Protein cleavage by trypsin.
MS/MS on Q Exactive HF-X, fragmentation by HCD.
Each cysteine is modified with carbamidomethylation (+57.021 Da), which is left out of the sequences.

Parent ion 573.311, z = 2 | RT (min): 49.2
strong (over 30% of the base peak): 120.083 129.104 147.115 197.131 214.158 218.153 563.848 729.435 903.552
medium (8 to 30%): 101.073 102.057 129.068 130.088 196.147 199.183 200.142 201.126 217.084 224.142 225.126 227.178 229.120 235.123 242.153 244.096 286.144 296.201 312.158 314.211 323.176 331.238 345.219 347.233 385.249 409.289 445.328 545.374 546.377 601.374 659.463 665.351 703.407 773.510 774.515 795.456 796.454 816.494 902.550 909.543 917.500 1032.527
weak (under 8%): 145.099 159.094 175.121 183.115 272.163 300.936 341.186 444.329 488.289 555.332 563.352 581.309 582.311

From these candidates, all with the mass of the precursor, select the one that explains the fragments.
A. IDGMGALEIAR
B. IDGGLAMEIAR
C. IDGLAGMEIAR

Candidate A. For the b and y ions, the match counts are 8 for A, 6 for B and 6 for C.

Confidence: secure
Ion assignments:
ion	m/z
immonium E	102.057
y_1	175.121
a_2	201.126
b_2	229.120
b_3	286.144
y_4	488.289
y_5	601.374
y_7	729.435
y_9	917.500
y_10	1032.527